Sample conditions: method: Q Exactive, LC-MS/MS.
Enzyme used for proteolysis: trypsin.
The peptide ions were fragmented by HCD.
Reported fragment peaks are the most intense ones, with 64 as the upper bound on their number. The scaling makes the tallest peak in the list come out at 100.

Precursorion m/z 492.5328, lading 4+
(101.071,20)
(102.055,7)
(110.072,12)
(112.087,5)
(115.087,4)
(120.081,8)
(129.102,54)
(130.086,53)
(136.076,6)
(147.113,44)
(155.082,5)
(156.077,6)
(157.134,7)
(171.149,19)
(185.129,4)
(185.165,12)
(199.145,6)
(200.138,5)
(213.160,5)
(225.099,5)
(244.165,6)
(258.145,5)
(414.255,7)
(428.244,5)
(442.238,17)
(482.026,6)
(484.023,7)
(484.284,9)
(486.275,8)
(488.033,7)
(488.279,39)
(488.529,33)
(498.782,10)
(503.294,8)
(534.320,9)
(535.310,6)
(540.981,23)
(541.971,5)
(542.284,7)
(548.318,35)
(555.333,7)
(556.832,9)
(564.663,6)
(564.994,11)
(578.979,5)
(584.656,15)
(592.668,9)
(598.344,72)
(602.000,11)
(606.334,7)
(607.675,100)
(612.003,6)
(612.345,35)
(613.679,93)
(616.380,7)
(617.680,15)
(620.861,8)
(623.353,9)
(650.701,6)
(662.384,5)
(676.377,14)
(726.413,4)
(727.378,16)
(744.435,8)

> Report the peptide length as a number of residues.
Its length is 16 residues.

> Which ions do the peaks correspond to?
607.675: b15^3, 129.102: y1-18, 130.086: y1-17, 147.113: y1, 488.279: precursor-17^4, 612.345: b5, 548.318: b9^2, 488.529: precursor-17^4 iso1, 540.981: b13^3, 101.071: imm. Q, 171.149: a2, 442.238: b7^2, 727.378: b6, 676.377: b11^2, 185.165: internal LV-28, 564.994: b14^3 iso1, 498.782: b8^2, 623.353: y15^3, 534.320: y9-17^2, 484.284: b4, 744.435: y6, 503.294: y4, 616.380: y5, 414.255: y10^3, 488.033: precursor-18^4, 102.055: imm. E, 564.663: b14^3, 199.145: b2, 213.160: internal LV, 428.244: y7-17^2, 112.087: imm. R-17, 258.145: y2-18

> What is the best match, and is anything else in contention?
VVREQDRLVQQLRAEK
Reliability: 99%

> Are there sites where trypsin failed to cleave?
3, C-terminal to R3, R7 and R13.

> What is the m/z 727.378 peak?
That peak, m/z 727.378, is b6: the first 6 residues (VVREQD), charge 1+.

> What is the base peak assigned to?
m/z 607.675 is due to b15^3, that is, the first 15 residues (VVREQDRLVQQLRAE), charge 3+.